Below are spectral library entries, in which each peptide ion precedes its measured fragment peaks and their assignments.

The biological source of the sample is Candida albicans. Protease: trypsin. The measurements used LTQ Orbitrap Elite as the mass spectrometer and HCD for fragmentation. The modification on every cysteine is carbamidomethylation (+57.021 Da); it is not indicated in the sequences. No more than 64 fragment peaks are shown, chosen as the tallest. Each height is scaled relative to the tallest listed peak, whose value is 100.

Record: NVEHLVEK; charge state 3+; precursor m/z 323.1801
101.11|4 = Imm-K
102.06|11 = Imm-E
110.02|10
110.07|100 = Imm-H
120.08|47
127.09|31
129.10|72 = y1-H2O
130.09|53 = y1-NH3
132.08|12
136.08|14
138.07|5
141.10|7
147.11|51 = y1
152.07|29
166.06|3
169.10|6
175.12|23
176.08|4
178.13|7
185.17|9
186.12|11 = a2
201.12|4
213.16|10
221.10|19
223.16|35
240.14|7
243.11|5
246.16|3
249.10|40
250.08|3
250.11|3
251.10|28
251.15|54
255.15|4
258.15|29 = y2-H2O
267.11|17
272.17|20
276.15|15 = y2
279.16|4
288.49|3
294.18|19
309.11|3
313.19|14 = y5²⁺
332.21|36
343.17|4
350.22|25 = int HLV
360.20|12
362.18|18 = int EHL-H2O
368.71|31 = y6-H2O²⁺
371.17|4
371.24|16
375.23|14 = y3
377.71|10 = y6²⁺
380.19|10 = int EHL
382.70|5
393.25|4
402.74|4
433.26|4
446.17|7
461.25|7
479.26|6 = int VEHL
488.31|16 = y4
497.29|4
506.34|5
Reliability: very strong, 99%

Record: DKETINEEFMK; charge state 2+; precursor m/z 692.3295
102.06|6 = Imm-E
104.05|8 = Imm-M
110.07|14
120.08|22 = Imm-F
129.10|100 = y1-H2O
130.09|15 = y1-NH3
136.08|11
145.06|12
147.11|33 = y1
157.13|4
158.09|5
169.13|21
175.12|33
184.11|9
187.15|6
197.13|9
198.12|5
201.12|8
202.08|8
209.09|15
214.08|7
226.12|28 = b2-H2O
227.10|4 = b2-NH3
229.12|4
234.15|4
240.14|5
244.09|8
244.13|19 = b2
246.18|4
254.15|8
261.16|7
278.15|13 = y2
283.11|5
286.14|8
328.12|5
339.24|5
346.14|4
355.16|9 = b3-H2O
373.14|6 = int NEE
373.17|13 = b3
408.15|4
425.22|12 = y3
426.16|5
446.29|4
474.22|4 = b4
506.32|8
521.29|14
525.23|6
554.27|9 = y4
574.30|11
634.82|5 = y10²⁺
675.35|37
683.32|8
684.31|5
694.35|39
788.43|10
797.35|14 = y6
845.45|63
910.44|11 = y7
944.52|16
1011.49|21 = y8
1041.58|44
1122.53|5 = y9-H2O
1140.53|17 = y9
Reliability: very strong, 99%

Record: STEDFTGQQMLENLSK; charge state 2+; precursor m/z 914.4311
101.07|21 = Imm-Q
102.06|44 = Imm-E
110.07|28
116.07|38
120.08|93 = Imm-F
129.10|48 = y1-H2O
130.09|34 = y1-NH3
136.08|49
143.08|32
147.11|68 = y1
159.09|17
161.09|56 = a2
171.08|83 = b2-H2O
175.12|17
185.09|28
187.15|16
189.09|85 = b2
201.12|17 = int LS
213.09|22 = int TE-H2O
215.14|15
227.07|15 = int ED-H2O
227.10|20
231.10|15 = int TE
234.15|85 = y2
235.11|20 = int DF-CO
245.08|41 = int ED
249.13|20 = int FT
260.20|22
263.10|23 = int DF
277.12|20
282.11|15
283.15|41
300.12|61 = b3-H2O
311.14|34
314.15|15 = int GQQ
318.13|15 = b3
346.13|33 = int TED
347.23|41 = y3
357.18|20 = int LEN
364.15|16 = int DFT
415.15|30 = b4-H2O
433.16|76 = b4
440.18|30
461.27|72 = y4
478.27|35
507.26|16
552.23|19
590.32|65 = y5
703.40|62 = y6
834.44|48 = y7
904.46|18
916.55|54
945.48|28 = y8-NH3
961.48|49
962.49|69 = y8
1074.56|38
1090.57|21 = y9
1130.57|20 = y10-NH3
1147.59|100 = y10
1168.52|17
1231.62|16
1248.63|78 = y11
1395.70|23 = y12
1510.72|18 = y13
Reliability: very strong, 99%

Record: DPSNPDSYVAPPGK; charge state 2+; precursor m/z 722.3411
110.07|41
120.08|22
129.10|31 = y1-H2O
130.09|9 = y1-NH3
136.08|18 = Imm-Y
147.11|22 = y1
169.10|5
175.12|16
185.09|15 = a2
213.09|14 = b2
216.10|5
219.11|5
225.09|7
226.12|5
233.17|8
243.10|6
244.17|16
248.16|5
261.16|10
267.11|7
270.15|7
277.12|6
282.11|12 = b3-H2O
287.17|7
294.18|24
297.16|13
300.12|11 = b3
301.19|33 = y3
315.17|18
333.19|9
335.19|8
358.21|11
396.15|8 = b4-H2O
398.24|67 = y4
400.26|12
407.27|6
410.24|6
414.16|6 = b4
417.22|5
428.25|7
434.24|5
444.22|6
448.26|19
462.24|9
464.24|8
469.28|11 = y5
487.31|7
527.23|7
528.75|16
530.30|10
547.32|9
557.31|5
575.32|7
608.35|7
656.27|6
659.36|6
703.42|8
714.33|6
724.37|100
790.39|18
871.47|10
919.43|25
1030.53|10 = y10
1056.49|10
Reliability: strong, 90%

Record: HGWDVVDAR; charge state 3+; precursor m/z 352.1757
104.05|4
110.07|51 = Imm-H
112.09|5 = Imm-R-NH3
113.07|62
114.07|5
115.09|6
116.07|6
120.08|11
129.10|9
130.07|14
130.09|4
136.08|3
138.07|4
141.07|3
141.10|3
147.11|8
158.09|17 = y1-NH3
159.08|7 = int DA-CO
161.08|24
167.09|5 = a2
169.10|2
171.15|14 = int VV-CO
175.12|48 = y1
187.07|4 = int DA
187.11|5
189.07|13
195.09|38 = b2
199.14|3 = int VV
201.12|3
203.12|3
215.14|3
219.15|6
225.60|6
229.13|7 = y2-NH3
234.10|7
243.14|3
244.11|3 = int GW
246.16|100 = y2
255.15|18
260.20|7
272.17|21
342.20|3
344.16|4 = y3-NH3
359.14|5 = int GWD
361.18|56 = y3
363.16|4 = b3-H2O
367.14|6
373.28|2
381.17|10 = b3
402.22|3
419.24|25
442.28|3
460.25|19 = y4
466.24|2
478.19|5 = b4-H2O
482.31|3
484.32|3
496.20|62 = b4
502.33|6
518.31|46
567.27|11 = a5
573.32|3
595.27|15 = b5
601.40|5
Reliability: very strong, 99%